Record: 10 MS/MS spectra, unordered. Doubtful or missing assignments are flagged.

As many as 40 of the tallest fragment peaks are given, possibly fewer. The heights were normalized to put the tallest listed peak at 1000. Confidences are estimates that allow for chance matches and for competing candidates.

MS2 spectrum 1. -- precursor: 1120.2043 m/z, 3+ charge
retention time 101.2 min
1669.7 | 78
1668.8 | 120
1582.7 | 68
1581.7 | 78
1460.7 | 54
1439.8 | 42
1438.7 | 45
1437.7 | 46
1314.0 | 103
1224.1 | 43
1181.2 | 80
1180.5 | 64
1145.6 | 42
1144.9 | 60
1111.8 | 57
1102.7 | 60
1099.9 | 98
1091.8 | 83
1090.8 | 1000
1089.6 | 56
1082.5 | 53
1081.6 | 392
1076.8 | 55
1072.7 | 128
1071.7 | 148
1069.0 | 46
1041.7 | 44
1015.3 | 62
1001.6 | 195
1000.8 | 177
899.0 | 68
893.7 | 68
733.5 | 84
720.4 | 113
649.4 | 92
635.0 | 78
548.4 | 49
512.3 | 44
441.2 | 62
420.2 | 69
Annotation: 1000.8: y9; 1071.7: y10; 1314.0: y25(2+); 733.5: b4; 635.0: b9(2+); 893.7: b14(2+); 1015.3: b17-18(2+)
Interpretation: [TMTpro]-EALDIHAVDGTTEESSSLQASTTNDSGYR - 0.60

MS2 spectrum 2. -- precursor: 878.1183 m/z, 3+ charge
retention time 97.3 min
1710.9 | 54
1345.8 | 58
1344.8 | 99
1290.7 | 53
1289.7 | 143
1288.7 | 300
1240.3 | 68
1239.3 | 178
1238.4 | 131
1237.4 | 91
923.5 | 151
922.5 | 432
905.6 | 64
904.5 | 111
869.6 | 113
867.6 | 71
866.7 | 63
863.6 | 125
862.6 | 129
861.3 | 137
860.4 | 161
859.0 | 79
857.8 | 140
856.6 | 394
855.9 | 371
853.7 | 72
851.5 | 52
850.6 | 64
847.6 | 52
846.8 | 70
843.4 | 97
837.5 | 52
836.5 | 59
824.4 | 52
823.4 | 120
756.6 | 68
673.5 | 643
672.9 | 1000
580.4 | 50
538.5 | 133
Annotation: 538.5: y6(2+); 1344.8: y9; 672.9: y9(2+); 1710.9: y13; 855.9: y13(2+); 823.4: b5; 922.5: b6; 1288.7: b10; 904.5: b6-18; 580.4: a3; 824.4: b5 M+1; 923.5: b6 M+1; 1289.7: b10 M+1; 1345.8: y9 M+1
Interpretation: [TMTpro]-SSENTVPPGDPGDK[TMTpro]YSAFR - 0.60

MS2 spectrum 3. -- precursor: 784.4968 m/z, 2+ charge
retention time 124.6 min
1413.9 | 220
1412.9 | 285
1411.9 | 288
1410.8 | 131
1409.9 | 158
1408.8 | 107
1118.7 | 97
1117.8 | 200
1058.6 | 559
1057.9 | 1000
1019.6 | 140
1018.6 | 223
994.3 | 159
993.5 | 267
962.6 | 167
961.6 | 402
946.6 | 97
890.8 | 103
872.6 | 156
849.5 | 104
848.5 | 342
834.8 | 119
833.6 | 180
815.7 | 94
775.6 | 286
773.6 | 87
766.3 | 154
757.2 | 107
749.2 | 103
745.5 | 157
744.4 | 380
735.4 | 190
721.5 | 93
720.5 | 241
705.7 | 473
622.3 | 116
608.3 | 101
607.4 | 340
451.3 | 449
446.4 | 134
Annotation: 451.3: y1; 607.4: y3; 720.5: y4; 833.6: y5; 946.6: y6; 622.3: b3; 735.4: b4; 848.5: b5; 961.6: b6; 1018.6: b7; 1117.8: b8; 775.6: precursor-18(2+); 608.3: y3 M+1; 721.5: y4 M+1; 849.5: b5 M+1; 962.6: b6 M+1; 1019.6: b7 M+1; 1118.7: b8 M+1
Interpretation: [TMTpro]-STELLLGVK[TMTpro] - 0.98
Monoisotopic mass: 1566.9842 Da; Taxon: Homo sapiens

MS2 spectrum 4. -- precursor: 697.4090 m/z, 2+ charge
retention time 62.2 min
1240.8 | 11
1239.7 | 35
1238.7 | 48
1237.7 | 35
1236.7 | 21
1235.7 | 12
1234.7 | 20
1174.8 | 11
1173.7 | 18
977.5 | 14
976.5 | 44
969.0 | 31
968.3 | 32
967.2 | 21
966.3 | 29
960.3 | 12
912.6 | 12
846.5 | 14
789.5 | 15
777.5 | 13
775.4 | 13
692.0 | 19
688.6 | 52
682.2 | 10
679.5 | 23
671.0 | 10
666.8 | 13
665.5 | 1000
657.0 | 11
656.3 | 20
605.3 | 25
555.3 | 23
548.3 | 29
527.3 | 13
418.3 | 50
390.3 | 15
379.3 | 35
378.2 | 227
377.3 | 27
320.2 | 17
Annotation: 548.3: y2; 605.3: y3; 976.5: y6; 418.3: b1; 555.3: b2; 688.6: precursor-18(2+); 977.5: y6 M+1
Interpretation: [TMTpro]-IHM[Oxidation]SGPK[TMTpro] - 0.90
Monoisotopic mass: 1392.8045 Da; Taxon: Homo sapiens

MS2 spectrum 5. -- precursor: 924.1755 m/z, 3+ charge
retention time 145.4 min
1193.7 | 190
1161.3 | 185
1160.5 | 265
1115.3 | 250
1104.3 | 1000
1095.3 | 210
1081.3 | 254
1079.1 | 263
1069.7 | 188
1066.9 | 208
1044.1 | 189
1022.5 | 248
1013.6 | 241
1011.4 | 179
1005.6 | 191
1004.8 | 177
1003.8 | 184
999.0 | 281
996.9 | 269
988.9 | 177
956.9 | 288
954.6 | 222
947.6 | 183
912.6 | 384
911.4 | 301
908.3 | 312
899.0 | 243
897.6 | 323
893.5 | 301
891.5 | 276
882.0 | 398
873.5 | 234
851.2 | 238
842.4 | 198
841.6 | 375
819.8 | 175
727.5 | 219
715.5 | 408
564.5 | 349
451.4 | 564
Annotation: 451.4: y1; 564.5: y2; 727.5: y3; 841.6: y4; 954.6: y5; 1069.7: y6; 715.5: b9(2+); 1022.5: b15(2+); 1104.3: b16(2+); 1160.5: b17(2+); 1044.1: y15-18(2+); 1013.6: b15-18(2+); 842.4: y4 M+1
Interpretation: [TMTpro]-LFTFQFNNLGNTDINYIK[TMTpro] - 0.90
Monoisotopic mass: 2769.4987 Da; Taxon: Homo sapiens

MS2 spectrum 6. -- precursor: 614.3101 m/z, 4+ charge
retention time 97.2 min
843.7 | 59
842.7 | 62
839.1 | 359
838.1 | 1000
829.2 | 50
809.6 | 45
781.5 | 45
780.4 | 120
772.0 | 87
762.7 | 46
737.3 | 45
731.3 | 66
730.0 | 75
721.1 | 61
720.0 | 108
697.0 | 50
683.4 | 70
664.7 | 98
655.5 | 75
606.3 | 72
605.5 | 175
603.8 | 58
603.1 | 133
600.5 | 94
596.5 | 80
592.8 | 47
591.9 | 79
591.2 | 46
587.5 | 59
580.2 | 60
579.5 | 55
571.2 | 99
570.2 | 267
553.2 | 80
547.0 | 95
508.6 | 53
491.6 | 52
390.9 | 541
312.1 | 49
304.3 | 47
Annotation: 312.1: y2; 570.2: y4; 683.4: y5; 780.4: y6; 390.9: y6(2+); 720.0: y12(2+); 664.7: b9(2+); 730.0: b10(2+); 838.1: b12(2+); 553.2: y4-17; 571.2: y4 M+1; 781.5: y6 M+1
Interpretation: [TMTpro]-ATLEC[Carbamidomethyl]HPLTMTDPIEEHR - 0.90
Monoisotopic mass: 2453.2004 Da; Taxon: Homo sapiens

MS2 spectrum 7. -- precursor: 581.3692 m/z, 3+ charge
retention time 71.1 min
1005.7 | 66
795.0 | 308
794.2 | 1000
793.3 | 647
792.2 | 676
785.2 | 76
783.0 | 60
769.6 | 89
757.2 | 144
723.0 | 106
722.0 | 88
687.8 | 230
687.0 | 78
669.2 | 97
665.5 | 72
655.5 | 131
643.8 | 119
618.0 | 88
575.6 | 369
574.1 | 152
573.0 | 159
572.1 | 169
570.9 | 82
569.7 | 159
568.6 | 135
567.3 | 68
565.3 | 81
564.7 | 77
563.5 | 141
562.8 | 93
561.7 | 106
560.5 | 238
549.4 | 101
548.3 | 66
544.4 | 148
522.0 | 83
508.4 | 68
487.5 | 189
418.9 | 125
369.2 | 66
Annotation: 508.4: y2; 655.5: y3; 769.6: y4; 1005.7: y6; 369.2: b1(2+); 418.9: b2(2+); 487.5: b3(2+); 544.4: b4(2+); 618.0: b5(2+); 575.6: precursor-18(3+)
Interpretation: [TMTpro]-K[TMTpro]VHNFGK[TMTpro] - 0.90
Monoisotopic mass: 1741.0821 Da; Taxon: Homo sapiens

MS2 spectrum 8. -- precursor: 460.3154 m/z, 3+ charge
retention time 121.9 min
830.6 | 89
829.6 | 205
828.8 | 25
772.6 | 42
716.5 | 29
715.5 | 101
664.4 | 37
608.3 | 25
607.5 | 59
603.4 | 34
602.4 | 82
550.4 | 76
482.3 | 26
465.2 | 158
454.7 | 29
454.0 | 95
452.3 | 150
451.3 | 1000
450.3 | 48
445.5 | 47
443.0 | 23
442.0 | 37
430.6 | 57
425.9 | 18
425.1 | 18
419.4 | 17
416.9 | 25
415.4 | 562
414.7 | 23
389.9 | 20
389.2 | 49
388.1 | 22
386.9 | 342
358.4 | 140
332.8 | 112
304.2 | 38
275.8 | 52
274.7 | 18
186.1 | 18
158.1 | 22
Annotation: 451.3: y1; 550.4: y2; 275.8: y2(2+); 607.5: y3; 304.2: y3(2+); 664.4: y4; 332.8: y4(2+); 389.2: y5(2+); 602.4: b3; 715.5: b4; 358.4: b4(2+); 772.6: b5; 386.9: b5(2+); 829.6: b6; 415.4: b6(2+); 465.2: b7(2+); 452.3: y1 M+1; 603.4: b3 M+1; 608.3: y3 M+1; 716.5: b4 M+1; 830.6: b6 M+1
Interpretation: [TMTpro]-LIAIGGVK[TMTpro] - 0.99
Monoisotopic mass: 1377.9205 Da; Taxon: Homo sapiens

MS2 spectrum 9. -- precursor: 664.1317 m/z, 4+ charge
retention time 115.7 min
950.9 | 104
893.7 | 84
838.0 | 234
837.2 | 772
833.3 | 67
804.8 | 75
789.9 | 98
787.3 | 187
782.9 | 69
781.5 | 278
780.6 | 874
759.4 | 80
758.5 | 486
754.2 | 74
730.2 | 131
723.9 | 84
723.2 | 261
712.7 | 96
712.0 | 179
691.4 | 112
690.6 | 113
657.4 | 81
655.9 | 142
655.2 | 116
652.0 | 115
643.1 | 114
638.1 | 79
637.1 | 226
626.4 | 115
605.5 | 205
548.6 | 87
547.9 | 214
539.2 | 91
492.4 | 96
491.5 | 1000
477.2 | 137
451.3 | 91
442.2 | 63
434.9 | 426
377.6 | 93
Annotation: 451.3: y1; 723.2: y10(2+); 780.6: y11(2+); 837.2: y12(2+); 893.7: y13(2+); 442.2: b1; 626.4: b3; 434.9: b5(2+); 491.5: b6(2+); 547.9: b7(2+); 605.5: b8(2+); 950.9: y14(2+) or b15-18(2+)
Interpretation: [TMTpro]-HLAQNLIDDGPVRPSVWK[TMTpro] - 0.99
Monoisotopic mass: 2652.4997 Da; Taxon: Homo sapiens

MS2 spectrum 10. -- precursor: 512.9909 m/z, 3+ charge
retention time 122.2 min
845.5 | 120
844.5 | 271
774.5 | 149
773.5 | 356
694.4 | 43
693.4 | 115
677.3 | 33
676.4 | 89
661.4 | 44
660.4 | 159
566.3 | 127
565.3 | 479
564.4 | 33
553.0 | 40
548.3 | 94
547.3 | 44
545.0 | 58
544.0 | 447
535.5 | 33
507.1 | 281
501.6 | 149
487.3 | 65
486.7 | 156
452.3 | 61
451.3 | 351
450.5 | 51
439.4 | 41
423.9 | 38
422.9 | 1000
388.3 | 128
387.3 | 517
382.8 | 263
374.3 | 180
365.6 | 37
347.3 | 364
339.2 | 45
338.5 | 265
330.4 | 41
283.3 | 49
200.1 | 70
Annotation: 451.3: y1; 565.3: y2; 283.3: y2(2+); 693.4: y3; 347.3: y3(2+); 382.8: y4(2+); 439.4: y5(2+); 660.4: b3; 773.5: b4; 387.3: b4(2+); 844.5: b5; 422.9: b5(2+); 486.7: b6(2+); 544.0: b7(2+); 548.3: y2-17; 676.4: y3-17; 507.1: precursor-18(3+); 452.3: y1 M+1; 566.3: y2 M+1; 661.4: b3 M+1; 677.3: y3-17 M+1; 694.4: y3 M+1; 774.5: b4 M+1; 845.5: b5 M+1
Interpretation: [TMTpro]-LELLAQNK[TMTpro] - 0.99
Monoisotopic mass: 1535.9532 Da; Taxon: Homo sapiens

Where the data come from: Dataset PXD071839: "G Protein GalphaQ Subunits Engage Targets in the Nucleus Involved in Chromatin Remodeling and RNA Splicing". Material from Homo sapiens was analysed. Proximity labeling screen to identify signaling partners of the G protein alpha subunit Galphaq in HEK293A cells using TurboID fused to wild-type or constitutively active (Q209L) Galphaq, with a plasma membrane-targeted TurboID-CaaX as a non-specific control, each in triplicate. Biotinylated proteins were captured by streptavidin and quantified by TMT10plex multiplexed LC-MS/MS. Conditions of this sample: strain: HEK293A; material: cells; extract: streptavidin pulldown of biotinylated proteins; multiplexed conditions: Galphaq(Q209L)-TurboID, Galphaq(wild type)-TurboID, TurboID-CaaX control. Digestion: trypsin. Measured on Orbitrap Fusion (CID). Expect fragment mass errors of up to 0.5 m/z.